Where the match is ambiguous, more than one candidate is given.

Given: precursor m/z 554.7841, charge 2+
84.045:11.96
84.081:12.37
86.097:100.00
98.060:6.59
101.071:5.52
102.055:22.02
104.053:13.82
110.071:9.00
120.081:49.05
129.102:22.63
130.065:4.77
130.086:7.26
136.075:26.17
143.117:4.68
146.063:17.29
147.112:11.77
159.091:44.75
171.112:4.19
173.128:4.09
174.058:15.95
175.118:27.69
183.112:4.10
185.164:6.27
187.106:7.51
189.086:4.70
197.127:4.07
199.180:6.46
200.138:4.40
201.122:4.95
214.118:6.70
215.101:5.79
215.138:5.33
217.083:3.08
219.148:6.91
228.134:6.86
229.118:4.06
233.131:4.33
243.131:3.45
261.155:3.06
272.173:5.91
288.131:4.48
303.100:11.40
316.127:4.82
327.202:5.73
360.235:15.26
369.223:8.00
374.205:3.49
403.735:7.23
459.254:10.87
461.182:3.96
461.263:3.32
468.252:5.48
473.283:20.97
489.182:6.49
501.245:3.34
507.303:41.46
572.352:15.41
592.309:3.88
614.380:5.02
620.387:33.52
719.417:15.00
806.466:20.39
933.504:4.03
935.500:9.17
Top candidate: [Acetyl]-MEWLFGKR, probability 0.99
Modified residues: acetylation on the N-terminus | Theoretical neutral mass: 1107.5535 Da | Share of listed intensity explained: 63% | Backbone bonds with an ion: 6 of 7 | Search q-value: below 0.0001 | Taxon: Nasonia vitripennis | Measured neutral mass: 1107.554 Da | Residues the ladder does not order: G6-K7
Annotated peaks:
E-H2O immonium 84.045
K-NH3 immonium 84.081
L/I immonium 86.097
E immonium 102.055
M immonium 104.053
F immonium 120.081
a1 146.063
W immonium 159.091
b1 174.058
y1 175.118
EW-CO internal 288.131
b2 303.100
EW internal 316.127
y3 360.235
y6++ 403.735
y7-H2O++ 459.254
a3 461.182
y7++ 468.252
b3 489.182
y4 507.303
y5 620.387
y6 806.466
y7 935.500

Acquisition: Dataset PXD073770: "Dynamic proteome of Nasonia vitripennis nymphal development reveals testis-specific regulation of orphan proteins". Biological source: Nasonia vitripennis. enzyme=trypsin. The mass spectrometer was Q Exactive HF.